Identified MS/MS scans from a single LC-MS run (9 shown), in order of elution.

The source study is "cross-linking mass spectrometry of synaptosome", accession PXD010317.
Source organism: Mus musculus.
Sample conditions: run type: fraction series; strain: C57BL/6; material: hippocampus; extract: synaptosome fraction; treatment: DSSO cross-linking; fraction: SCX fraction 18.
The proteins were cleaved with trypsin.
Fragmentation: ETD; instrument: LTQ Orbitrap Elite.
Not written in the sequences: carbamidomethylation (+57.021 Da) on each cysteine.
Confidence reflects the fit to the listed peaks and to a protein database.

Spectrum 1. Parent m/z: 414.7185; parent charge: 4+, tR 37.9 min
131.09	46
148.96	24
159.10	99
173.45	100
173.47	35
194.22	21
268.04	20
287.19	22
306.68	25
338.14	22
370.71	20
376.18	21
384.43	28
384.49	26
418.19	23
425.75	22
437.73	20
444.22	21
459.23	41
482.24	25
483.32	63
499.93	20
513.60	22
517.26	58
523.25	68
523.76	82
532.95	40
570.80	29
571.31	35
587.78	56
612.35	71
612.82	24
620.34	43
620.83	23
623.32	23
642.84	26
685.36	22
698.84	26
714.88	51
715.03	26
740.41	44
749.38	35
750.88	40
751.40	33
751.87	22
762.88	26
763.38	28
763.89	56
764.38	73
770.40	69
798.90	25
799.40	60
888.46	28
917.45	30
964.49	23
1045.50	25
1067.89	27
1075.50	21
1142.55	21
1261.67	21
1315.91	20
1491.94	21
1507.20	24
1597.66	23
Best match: TDPSVRPM[Oxidation]QERVPK
Estimated probability: 99%
Alternatives: none close
Formula: C69H118N22O23S | Share of listed intensity explained: 45% | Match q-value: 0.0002 | From protein: OCIA domain-containing protein 1 (Ociad1, Q9CRD0) | Residues: 220-233
Peak annotations:
131.09	46	z1
148.96	24	n/a
159.10	99	n/a
173.45	100	n/a
173.47	35	n/a
194.22	21	n/a
268.04	20	n/a
287.19	22	n/a
306.68	25	z5^2+
338.14	22	n/a
370.71	20	z6^2+
376.18	21	n/a
384.43	28	n/a
384.49	26	n/a
418.19	23	c4
425.75	22	n/a
437.73	20	n/a
444.22	21	z7^2+
459.23	41	c8^2+
482.24	25	n/a
483.32	63	z4
499.93	20	n/a
513.60	22	z13^3+
517.26	58	c5
523.25	68	c9^2+
523.76	82	c9^2+ 13C
532.95	40	n/a
570.80	29	z9^2+
571.31	35	z9^2+ 13C
587.78	56	c10^2+
612.35	71	z5
612.82	24	n/a
620.34	43	z10^2+
620.83	23	n/a
623.32	23	n/a
642.84	26	n/a
685.36	22	n/a
698.84	26	n/a
714.88	51	n/a
715.03	26	n/a
740.41	44	z6
749.38	35	n/a
750.88	40	n/a
751.40	33	n/a
751.87	22	n/a
762.88	26	n/a
763.38	28	n/a
763.89	56	c13^2+
764.38	73	c13^2+ 13C
770.40	69	c7
798.90	25	n/a
799.40	60	n/a
888.46	28	z7+H
917.45	30	c8
964.49	23	n/a
1045.50	25	c9
1067.89	27	n/a
1075.50	21	n/a
1142.55	21	n/a
1261.67	21	n/a
1315.91	20	n/a
1491.94	21	n/a
1507.20	24	n/a
1597.66	23	n/a

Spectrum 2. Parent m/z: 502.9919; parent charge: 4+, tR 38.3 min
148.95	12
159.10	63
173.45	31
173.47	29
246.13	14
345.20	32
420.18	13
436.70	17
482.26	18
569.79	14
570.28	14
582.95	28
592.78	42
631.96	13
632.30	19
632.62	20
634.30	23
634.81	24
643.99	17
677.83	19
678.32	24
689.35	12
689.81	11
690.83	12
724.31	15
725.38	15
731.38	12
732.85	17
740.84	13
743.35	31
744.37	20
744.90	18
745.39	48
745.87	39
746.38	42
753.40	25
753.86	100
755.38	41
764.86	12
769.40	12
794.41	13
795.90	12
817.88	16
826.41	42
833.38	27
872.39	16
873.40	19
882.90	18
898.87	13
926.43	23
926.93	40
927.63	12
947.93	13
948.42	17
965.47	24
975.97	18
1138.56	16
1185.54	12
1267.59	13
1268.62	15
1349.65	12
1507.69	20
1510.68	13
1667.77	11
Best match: VYPTPGHGSPQESSSHVSR
Estimated probability: 99%
Alternatives: none close
Formula: C85H129N27O30 | Share of listed intensity explained: 44% | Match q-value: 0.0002 | From protein: Protein FAM110B (Fam110b, Q8C739) | Residues: 164-182
Peak annotations:
148.95	12	n/a
159.10	63	z1
173.45	31	n/a
173.47	29	n/a
246.13	14	z2
345.20	32	z3
420.18	13	n/a
436.70	17	z8^2+
482.26	18	z4
569.79	14	c11^2+
570.28	14	n/a
582.95	28	n/a
592.78	42	z11^2+
631.96	13	z18^3+
632.30	19	n/a
632.62	20	n/a
634.30	23	c12^2+
634.81	24	c12^2+ 13C
643.99	17	n/a
677.83	19	c13^2+
678.32	24	c13^2+ 13C
689.35	12	n/a
689.81	11	z13^2+
690.83	12	n/a
724.31	15	n/a
725.38	15	n/a
731.38	12	n/a
732.85	17	n/a
740.84	13	n/a
743.35	31	z7
744.37	20	z7+H
744.90	18	n/a
745.39	48	n/a
745.87	39	n/a
746.38	42	n/a
753.40	25	n/a
753.86	100	n/a
755.38	41	n/a
764.86	12	c15^2+
769.40	12	c7
794.41	13	n/a
795.90	12	n/a
817.88	16	n/a
826.41	42	c8
833.38	27	c16^2+
872.39	16	z8
873.40	19	z8+H
882.90	18	c17^2+
898.87	13	n/a
926.43	23	c18^2+
926.93	40	c18^2+ 13C
927.63	12	n/a
947.93	13	n/a
948.42	17	n/a
965.47	24	n/a
975.97	18	n/a
1138.56	16	c11
1185.54	12	z11+H
1267.59	13	c12
1268.62	15	n/a
1349.65	12	n/a
1507.69	20	n/a
1510.68	13	n/a
1667.77	11	n/a

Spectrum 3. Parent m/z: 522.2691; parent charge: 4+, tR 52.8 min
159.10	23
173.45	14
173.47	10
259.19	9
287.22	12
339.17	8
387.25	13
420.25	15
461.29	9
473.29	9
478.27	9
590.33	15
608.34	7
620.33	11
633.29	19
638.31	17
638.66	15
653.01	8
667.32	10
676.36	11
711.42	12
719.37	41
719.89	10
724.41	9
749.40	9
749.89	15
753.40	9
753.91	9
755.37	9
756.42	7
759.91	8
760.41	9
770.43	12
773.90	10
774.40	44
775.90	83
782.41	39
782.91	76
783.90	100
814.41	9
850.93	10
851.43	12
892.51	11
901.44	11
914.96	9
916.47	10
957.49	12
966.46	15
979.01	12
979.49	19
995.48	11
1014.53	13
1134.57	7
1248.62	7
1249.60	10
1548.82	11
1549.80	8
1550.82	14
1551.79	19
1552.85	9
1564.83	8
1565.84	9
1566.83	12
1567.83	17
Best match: LRSSEEGPM[Oxidation]LDQVPQQKK
Estimated probability: 90%
Alternatives: none close
Formula: C87H148N26O31S | Share of listed intensity explained: 20% | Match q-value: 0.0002
Peak annotations:
159.10	23	n/a
173.45	14	n/a
173.47	10	n/a
259.19	9	z2
287.22	12	c2
339.17	8	n/a
387.25	13	z3
420.25	15	z7^2+
461.29	9	c4
473.29	9	n/a
478.27	9	n/a
590.33	15	c5
608.34	7	n/a
620.33	11	n/a
633.29	19	n/a
638.31	17	n/a
638.66	15	n/a
653.01	8	c17^3+
667.32	10	n/a
676.36	11	n/a
711.42	12	z6
719.37	41	c6
719.89	10	n/a
724.41	9	n/a
749.40	9	z13^2+
749.89	15	z13^2+ 13C
753.40	9	n/a
753.91	9	n/a
755.37	9	n/a
756.42	7	n/a
759.91	8	n/a
760.41	9	n/a
770.43	12	n/a
773.90	10	n/a
774.40	44	n/a
775.90	83	n/a
782.41	39	n/a
782.91	76	n/a
783.90	100	n/a
814.41	9	n/a
850.93	10	c15^2+
851.43	12	c15^2+ 13C
892.51	11	n/a
901.44	11	n/a
914.96	9	c16^2+
916.47	10	n/a
957.49	12	n/a
966.46	15	n/a
979.01	12	c17^2+
979.49	19	n/a
995.48	11	n/a
1014.53	13	n/a
1134.57	7	n/a
1248.62	7	c11
1249.60	10	n/a
1548.82	11	n/a
1549.80	8	n/a
1550.82	14	n/a
1551.79	19	n/a
1552.85	9	n/a
1564.83	8	n/a
1565.84	9	n/a
1566.83	12	n/a
1567.83	17	n/a

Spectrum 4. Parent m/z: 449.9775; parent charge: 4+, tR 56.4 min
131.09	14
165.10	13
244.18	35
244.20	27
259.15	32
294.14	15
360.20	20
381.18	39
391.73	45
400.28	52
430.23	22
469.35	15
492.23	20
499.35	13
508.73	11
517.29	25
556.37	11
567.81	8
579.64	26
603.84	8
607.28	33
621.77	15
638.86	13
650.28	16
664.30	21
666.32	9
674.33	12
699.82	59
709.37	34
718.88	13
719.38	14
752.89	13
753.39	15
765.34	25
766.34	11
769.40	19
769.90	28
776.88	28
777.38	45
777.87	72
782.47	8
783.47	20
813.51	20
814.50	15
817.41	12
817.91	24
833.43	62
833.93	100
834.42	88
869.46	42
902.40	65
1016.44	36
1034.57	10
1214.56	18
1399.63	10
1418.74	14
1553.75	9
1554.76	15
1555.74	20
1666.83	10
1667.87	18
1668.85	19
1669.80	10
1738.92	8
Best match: FESDPATHNEPGVRLK
Estimated probability: 99%
Alternatives: none close
Formula: C78H121N23O26 | Share of listed intensity explained: 46% | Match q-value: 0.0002 | From protein: Septin-11 (Septin11, Q8C1B7) | Residues: 66-81
Peak annotations:
131.09	14	z1
165.10	13	c1
244.18	35	z2
244.20	27	n/a
259.15	32	n/a
294.14	15	c2
360.20	20	n/a
381.18	39	c3
391.73	45	z7^2+
400.28	52	z3
430.23	22	n/a
469.35	15	n/a
492.23	20	n/a
499.35	13	z4
508.73	11	c9^2+
517.29	25	z9^2+
556.37	11	z5
567.81	8	z10^2+
579.64	26	n/a
603.84	8	n/a
607.28	33	n/a
621.77	15	c11^2+
638.86	13	n/a
650.28	16	c12^2+
664.30	21	c6
666.32	9	n/a
674.33	12	n/a
699.82	59	c13^2+
709.37	34	z13^2+
718.88	13	n/a
719.38	14	n/a
752.89	13	z14^2+
753.39	15	z14^2+ 13C
765.34	25	c7
766.34	11	n/a
769.40	19	n/a
769.90	28	n/a
776.88	28	n/a
777.38	45	n/a
777.87	72	c14^2+
782.47	8	z7
783.47	20	z7+H
813.51	20	n/a
814.50	15	n/a
817.41	12	z15^2+
817.91	24	z15^2+ 13C
833.43	62	n/a
833.93	100	n/a
834.42	88	n/a
869.46	42	n/a
902.40	65	c8
1016.44	36	c9
1034.57	10	z9+H
1214.56	18	n/a
1399.63	10	n/a
1418.74	14	z13+H
1553.75	9	n/a
1554.76	15	n/a
1555.74	20	n/a
1666.83	10	n/a
1667.87	18	n/a
1668.85	19	n/a
1669.80	10	n/a
1738.92	8	n/a

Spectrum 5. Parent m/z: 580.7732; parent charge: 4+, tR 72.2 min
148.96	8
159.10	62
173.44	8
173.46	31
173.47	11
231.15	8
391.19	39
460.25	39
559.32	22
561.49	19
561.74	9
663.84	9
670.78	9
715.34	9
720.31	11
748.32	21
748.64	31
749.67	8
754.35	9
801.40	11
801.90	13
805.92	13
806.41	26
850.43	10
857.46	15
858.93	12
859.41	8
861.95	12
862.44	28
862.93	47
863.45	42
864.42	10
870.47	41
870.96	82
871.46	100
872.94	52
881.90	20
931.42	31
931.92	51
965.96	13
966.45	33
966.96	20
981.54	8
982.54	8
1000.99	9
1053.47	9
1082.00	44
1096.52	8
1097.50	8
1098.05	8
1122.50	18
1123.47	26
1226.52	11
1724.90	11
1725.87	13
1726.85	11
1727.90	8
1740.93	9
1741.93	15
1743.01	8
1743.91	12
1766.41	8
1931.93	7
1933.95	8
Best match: RGCDVDSTSSSGNTALHVAVMR
Estimated probability: 90%
Alternatives: none close
Formula: C91H154N32O35S2 | Share of listed intensity explained: 31% | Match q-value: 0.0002 | From protein: 85/88 kDa calcium-independent phospholipase A2 (Pla2g6, P97819) | Residues: 306-327
Peak annotations:
148.96	8	n/a
159.10	62	z1
173.44	8	n/a
173.46	31	n/a
173.47	11	n/a
231.15	8	c2
391.19	39	c3
460.25	39	z4
559.32	22	z5
561.49	19	n/a
561.74	9	n/a
663.84	9	z13^2+
670.78	9	c13^2+
715.34	9	n/a
720.31	11	c6
748.32	21	n/a
748.64	31	n/a
749.67	8	n/a
754.35	9	n/a
801.40	11	z16^2+
801.90	13	z16^2+ 13C
805.92	13	n/a
806.41	26	n/a
850.43	10	n/a
857.46	15	n/a
858.93	12	n/a
859.41	8	n/a
861.95	12	n/a
862.44	28	n/a
862.93	47	n/a
863.45	42	n/a
864.42	10	n/a
870.47	41	n/a
870.96	82	n/a
871.46	100	n/a
872.94	52	n/a
881.90	20	c17^2+
931.42	31	c18^2+
931.92	51	c18^2+ 13C
965.96	13	z19^2+
966.45	33	n/a
966.96	20	n/a
981.54	8	z9
982.54	8	z9 13C
1000.99	9	n/a
1053.47	9	n/a
1082.00	44	c21^2+
1096.52	8	n/a
1097.50	8	n/a
1098.05	8	n/a
1122.50	18	n/a
1123.47	26	n/a
1226.52	11	c12
1724.90	11	n/a
1725.87	13	n/a
1726.85	11	n/a
1727.90	8	n/a
1740.93	9	n/a
1741.93	15	n/a
1743.01	8	n/a
1743.91	12	n/a
1766.41	8	n/a
1931.93	7	n/a
1933.95	8	n/a

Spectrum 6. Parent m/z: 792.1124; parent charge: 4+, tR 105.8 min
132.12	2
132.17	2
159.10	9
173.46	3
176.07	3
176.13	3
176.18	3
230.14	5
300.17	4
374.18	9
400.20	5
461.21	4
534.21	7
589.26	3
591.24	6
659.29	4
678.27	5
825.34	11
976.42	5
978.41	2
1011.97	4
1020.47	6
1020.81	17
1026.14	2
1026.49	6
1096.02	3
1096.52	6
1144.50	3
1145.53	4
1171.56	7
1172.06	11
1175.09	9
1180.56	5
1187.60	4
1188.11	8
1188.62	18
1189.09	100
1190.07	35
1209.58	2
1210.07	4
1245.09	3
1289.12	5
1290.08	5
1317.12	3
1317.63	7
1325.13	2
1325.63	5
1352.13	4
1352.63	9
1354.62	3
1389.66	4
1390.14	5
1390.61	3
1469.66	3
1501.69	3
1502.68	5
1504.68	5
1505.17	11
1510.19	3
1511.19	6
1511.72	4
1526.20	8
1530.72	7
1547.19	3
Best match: CPVCGSFYREPIILPCSHNLCQACAR
Estimated probability: 90%
Alternatives: none close
Formula: C133H209N41O39S5 | Share of listed intensity explained: 27% | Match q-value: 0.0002 | From protein: E3 ubiquitin-protein ligase TRIM9 (Trim9, Q8C7M3) | Residues: 10-35
Peak annotations:
132.12	2	n/a
132.17	2	n/a
159.10	9	z1
173.46	3	n/a
176.07	3	n/a
176.13	3	n/a
176.18	3	n/a
230.14	5	z2
300.17	4	n/a
374.18	9	c3
400.20	5	n/a
461.21	4	z4
534.21	7	c4
589.26	3	z5
591.24	6	c5
659.29	4	n/a
678.27	5	c6
825.34	11	c7
976.42	5	z8
978.41	2	n/a
1011.97	4	z17^2+
1020.47	6	n/a
1020.81	17	n/a
1026.14	2	n/a
1026.49	6	n/a
1096.02	3	c18^2+
1096.52	6	c18^2+ 13C
1144.50	3	c9
1145.53	4	n/a
1171.56	7	z19^2+
1172.06	11	z19^2+ 13C
1175.09	9	n/a
1180.56	5	n/a
1187.60	4	n/a
1188.11	8	n/a
1188.62	18	n/a
1189.09	100	n/a
1190.07	35	n/a
1209.58	2	c20^2+
1210.07	4	n/a
1245.09	3	z20^2+
1289.12	5	n/a
1290.08	5	n/a
1317.12	3	z22^2+
1317.63	7	z22^2+ 13C
1325.13	2	n/a
1325.63	5	n/a
1352.13	4	n/a
1352.63	9	n/a
1354.62	3	n/a
1389.66	4	n/a
1390.14	5	n/a
1390.61	3	n/a
1469.66	3	n/a
1501.69	3	n/a
1502.68	5	n/a
1504.68	5	c25^2+
1505.17	11	c25^2+ 13C
1510.19	3	n/a
1511.19	6	n/a
1511.72	4	n/a
1526.20	8	n/a
1530.72	7	n/a
1547.19	3	n/a

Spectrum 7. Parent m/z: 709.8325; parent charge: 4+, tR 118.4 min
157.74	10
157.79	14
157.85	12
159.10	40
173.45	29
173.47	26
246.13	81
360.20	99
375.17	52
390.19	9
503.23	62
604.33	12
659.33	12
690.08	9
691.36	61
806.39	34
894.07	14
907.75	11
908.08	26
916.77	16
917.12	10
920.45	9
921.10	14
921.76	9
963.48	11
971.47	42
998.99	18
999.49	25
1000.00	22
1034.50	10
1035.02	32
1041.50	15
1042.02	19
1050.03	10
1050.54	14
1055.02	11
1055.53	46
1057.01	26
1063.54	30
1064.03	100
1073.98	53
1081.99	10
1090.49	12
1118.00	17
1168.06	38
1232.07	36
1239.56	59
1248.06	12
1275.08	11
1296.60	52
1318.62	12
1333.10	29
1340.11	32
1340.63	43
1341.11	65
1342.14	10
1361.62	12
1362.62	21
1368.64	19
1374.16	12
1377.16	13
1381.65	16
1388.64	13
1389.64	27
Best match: VGWFPSDCLEEVANRSQEGRQESR
Estimated probability: 90%
Alternatives: none close
Formula: C118H182N38O42S | Share of listed intensity explained: 44% | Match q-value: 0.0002 | From protein: SH3 and multiple ankyrin repeat domains protein 1 (Shank1, D3YZU1) | Residues: 600-623
Peak annotations:
157.74	10	n/a
157.79	14	n/a
157.85	12	n/a
159.10	40	z1
173.45	29	n/a
173.47	26	n/a
246.13	81	z2
360.20	99	c3
375.17	52	z3
390.19	9	n/a
503.23	62	z4
604.33	12	c5
659.33	12	z5
690.08	9	n/a
691.36	61	c6
806.39	34	c7
894.07	14	n/a
907.75	11	z23^3+
908.08	26	z23^3+ 13C
916.77	16	n/a
917.12	10	n/a
920.45	9	n/a
921.10	14	n/a
921.76	9	n/a
963.48	11	n/a
971.47	42	n/a
998.99	18	n/a
999.49	25	n/a
1000.00	22	n/a
1034.50	10	n/a
1035.02	32	n/a
1041.50	15	n/a
1042.02	19	n/a
1050.03	10	n/a
1050.54	14	n/a
1055.02	11	n/a
1055.53	46	n/a
1057.01	26	n/a
1063.54	30	n/a
1064.03	100	n/a
1073.98	53	z18^2+
1081.99	10	n/a
1090.49	12	n/a
1118.00	17	n/a
1168.06	38	c20^2+
1232.07	36	c21^2+
1239.56	59	z21^2+
1248.06	12	n/a
1275.08	11	n/a
1296.60	52	c22^2+
1318.62	12	n/a
1333.10	29	n/a
1340.11	32	c23^2+
1340.63	43	n/a
1341.11	65	n/a
1342.14	10	n/a
1361.62	12	n/a
1362.62	21	n/a
1368.64	19	n/a
1374.16	12	n/a
1377.16	13	n/a
1381.65	16	n/a
1388.64	13	n/a
1389.64	27	n/a

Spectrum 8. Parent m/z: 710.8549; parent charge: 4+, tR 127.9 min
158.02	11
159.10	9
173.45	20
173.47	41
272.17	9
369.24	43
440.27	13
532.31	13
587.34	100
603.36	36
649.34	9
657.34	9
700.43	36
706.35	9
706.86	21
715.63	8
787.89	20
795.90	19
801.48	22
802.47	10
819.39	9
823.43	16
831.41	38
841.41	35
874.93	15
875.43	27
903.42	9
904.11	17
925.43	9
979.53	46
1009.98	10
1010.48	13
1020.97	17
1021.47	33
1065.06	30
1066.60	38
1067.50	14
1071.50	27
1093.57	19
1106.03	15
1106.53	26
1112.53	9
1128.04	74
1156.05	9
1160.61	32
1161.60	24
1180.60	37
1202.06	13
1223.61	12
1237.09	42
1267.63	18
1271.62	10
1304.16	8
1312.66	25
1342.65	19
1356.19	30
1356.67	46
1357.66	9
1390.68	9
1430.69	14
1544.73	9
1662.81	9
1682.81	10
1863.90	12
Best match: NSSLLSGFRGGSSYNHETETIFALPR
Estimated probability: 99%
Alternatives: none close
Formula: C124H190N36O41 | Share of listed intensity explained: 63% | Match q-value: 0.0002 | From protein: Bridge-like lipid transfer protein family member 1 (Bltp1, A2AAE1) | Residues: 4789-4814
Peak annotations:
158.02	11	n/a
159.10	9	z1
173.45	20	n/a
173.47	41	n/a
272.17	9	y2
369.24	43	z3
440.27	13	z4
532.31	13	c5
587.34	100	z5
603.36	36	y5
649.34	9	z11^2+
657.34	9	n/a
700.43	36	z6
706.35	9	z12^2+
706.86	21	n/a
715.63	8	n/a
787.89	20	z13^2+
795.90	19	n/a
801.48	22	z7
802.47	10	n/a
819.39	9	n/a
823.43	16	c8
831.41	38	z14^2+
841.41	35	c16^2+
874.93	15	z15^2+
875.43	27	z15^2+ 13C
903.42	9	z16^2+
904.11	17	z25^3+
925.43	9	n/a
979.53	46	c9
1009.98	10	z18^2+
1010.48	13	z18^2+ 13C
1020.97	17	c19^2+
1021.47	33	c19^2+ 13C
1065.06	30	n/a
1066.60	38	n/a
1067.50	14	n/a
1071.50	27	c20^2+
1093.57	19	c11
1106.03	15	n/a
1106.53	26	n/a
1112.53	9	n/a
1128.04	74	c21^2+
1156.05	9	n/a
1160.61	32	z10
1161.60	24	n/a
1180.60	37	c12
1202.06	13	n/a
1223.61	12	n/a
1237.09	42	c23^2+
1267.63	18	c13
1271.62	10	n/a
1304.16	8	n/a
1312.66	25	n/a
1342.65	19	n/a
1356.19	30	n/a
1356.67	46	n/a
1357.66	9	n/a
1390.68	9	n/a
1430.69	14	c14
1544.73	9	c15
1662.81	9	z14+H
1682.81	10	n/a
1863.90	12	n/a

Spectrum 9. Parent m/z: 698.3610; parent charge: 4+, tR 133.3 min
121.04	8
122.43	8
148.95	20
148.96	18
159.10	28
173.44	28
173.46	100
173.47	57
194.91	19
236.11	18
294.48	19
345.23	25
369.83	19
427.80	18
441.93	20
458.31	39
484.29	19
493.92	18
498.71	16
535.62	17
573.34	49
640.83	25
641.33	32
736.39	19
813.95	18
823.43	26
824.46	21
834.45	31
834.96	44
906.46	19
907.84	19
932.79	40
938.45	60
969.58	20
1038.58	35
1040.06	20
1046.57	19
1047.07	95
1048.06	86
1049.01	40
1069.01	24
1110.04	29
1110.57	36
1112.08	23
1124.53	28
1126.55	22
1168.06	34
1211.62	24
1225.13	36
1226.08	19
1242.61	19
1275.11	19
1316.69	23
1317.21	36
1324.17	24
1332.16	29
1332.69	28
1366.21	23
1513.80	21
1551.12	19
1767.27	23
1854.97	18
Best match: QPQLIVMGNLDRERWDSYDLTIK
Estimated probability: 90%
Alternatives: none close
Formula: C123H196N34O38S | Share of listed intensity explained: 24% | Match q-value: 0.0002 | From protein: Protocadherin 1 (Pcdh1, F7BJK1) | Residues: 68-90
Peak annotations:
121.04	8	n/a
122.43	8	n/a
148.95	20	n/a
148.96	18	n/a
159.10	28	n/a
173.44	28	n/a
173.46	100	n/a
173.47	57	n/a
194.91	19	n/a
236.11	18	n/a
294.48	19	n/a
345.23	25	z3
369.83	19	n/a
427.80	18	n/a
441.93	20	n/a
458.31	39	z4
484.29	19	c4
493.92	18	n/a
498.71	16	n/a
535.62	17	n/a
573.34	49	z5
640.83	25	z10^2+
641.33	32	z10^2+ 13C
736.39	19	z6
813.95	18	n/a
823.43	26	z7
824.46	21	n/a
834.45	31	c14^2+
834.96	44	c14^2+ 13C
906.46	19	n/a
907.84	19	n/a
932.79	40	n/a
938.45	60	z8
969.58	20	n/a
1038.58	35	n/a
1040.06	20	n/a
1046.57	19	n/a
1047.07	95	n/a
1048.06	86	n/a
1049.01	40	n/a
1069.01	24	n/a
1110.04	29	c18^2+
1110.57	36	n/a
1112.08	23	n/a
1124.53	28	z9
1126.55	22	n/a
1168.06	34	n/a
1211.62	24	n/a
1225.13	36	n/a
1226.08	19	n/a
1242.61	19	n/a
1275.11	19	n/a
1316.69	23	n/a
1317.21	36	n/a
1324.17	24	n/a
1332.16	29	n/a
1332.69	28	n/a
1366.21	23	n/a
1513.80	21	n/a
1551.12	19	n/a
1767.27	23	n/a
1854.97	18	n/a